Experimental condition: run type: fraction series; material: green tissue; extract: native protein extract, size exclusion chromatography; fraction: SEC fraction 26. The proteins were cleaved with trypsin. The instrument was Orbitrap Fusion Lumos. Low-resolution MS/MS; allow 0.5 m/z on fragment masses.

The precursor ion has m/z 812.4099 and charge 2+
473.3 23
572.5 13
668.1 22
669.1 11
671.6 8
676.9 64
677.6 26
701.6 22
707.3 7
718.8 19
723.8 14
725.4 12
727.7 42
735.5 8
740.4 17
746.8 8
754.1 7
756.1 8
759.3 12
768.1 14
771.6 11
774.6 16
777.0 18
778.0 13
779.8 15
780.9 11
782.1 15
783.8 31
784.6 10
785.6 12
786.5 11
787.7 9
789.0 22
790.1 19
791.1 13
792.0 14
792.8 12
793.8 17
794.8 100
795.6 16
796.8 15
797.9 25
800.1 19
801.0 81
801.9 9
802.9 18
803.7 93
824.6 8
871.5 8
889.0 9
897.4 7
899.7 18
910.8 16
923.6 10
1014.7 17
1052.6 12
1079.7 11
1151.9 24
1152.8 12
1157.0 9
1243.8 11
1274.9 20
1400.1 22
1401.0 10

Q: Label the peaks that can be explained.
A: 473.3 y4; 572.5 y5; 701.6 y6; 707.3 b8-H2O; 725.4 b8; 803.7 p-H2O^2; 824.6 b9; 899.7 y8; 923.6 b10; 1014.7 y9; 1052.6 b11; 1151.9 b12; 1152.8 b12 isotope; 1243.8 y12

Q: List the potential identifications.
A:
1) HSGVSAADVVEVPNSR (0.99)

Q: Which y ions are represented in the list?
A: y4, y5, y6, y8, y9 and y12.

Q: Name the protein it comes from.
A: Uncharacterized protein (SELMODRAFT_171670, D8RI25), residues 43 to 58.